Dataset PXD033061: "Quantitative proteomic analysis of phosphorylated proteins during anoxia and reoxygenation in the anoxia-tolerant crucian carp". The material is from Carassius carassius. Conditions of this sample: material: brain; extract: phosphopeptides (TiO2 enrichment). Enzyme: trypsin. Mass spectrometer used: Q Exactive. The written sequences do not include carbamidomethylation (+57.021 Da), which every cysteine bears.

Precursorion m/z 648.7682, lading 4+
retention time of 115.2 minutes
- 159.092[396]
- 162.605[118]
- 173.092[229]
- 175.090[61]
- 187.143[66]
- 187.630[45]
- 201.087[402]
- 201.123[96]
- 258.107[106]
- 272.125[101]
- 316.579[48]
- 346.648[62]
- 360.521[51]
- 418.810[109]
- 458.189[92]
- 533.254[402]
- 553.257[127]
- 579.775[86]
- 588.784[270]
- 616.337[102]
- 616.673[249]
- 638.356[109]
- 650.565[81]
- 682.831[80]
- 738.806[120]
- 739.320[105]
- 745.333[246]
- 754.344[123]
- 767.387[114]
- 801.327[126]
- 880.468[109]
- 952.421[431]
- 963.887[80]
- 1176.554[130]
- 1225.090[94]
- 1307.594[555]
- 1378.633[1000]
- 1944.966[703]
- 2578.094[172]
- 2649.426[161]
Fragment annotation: 738.806 [y12++]; 201.087 [b2+]; 272.125 [b3+]; 458.189 [b5+]; 801.327 [b8+]; 1176.554 [y10-H3PO4+]; 588.784 [y10-H3PO4++]; 1307.594 [y11-H3PO4+]; 1378.633 [y12-H3PO4+]; 754.344 [y13-H3PO4++]; 553.257 [b6-H2O+]; 173.092 [a2+]; 258.107 [AAD internal]; 159.092 [W immonium]
Possible identities:
* AEAADLDDWEAMAS[+79.9663]DEEKEMKK (confidence 90%)
Modifications: phosphorylation on S14 | Molecular formula: C104H163N26O45PS2 | Monoisotopic mass: 2591.0445 Da | Error: -0.3 ppm | Explained intensity: 49% | Measured neutral mass: 2591.044 Da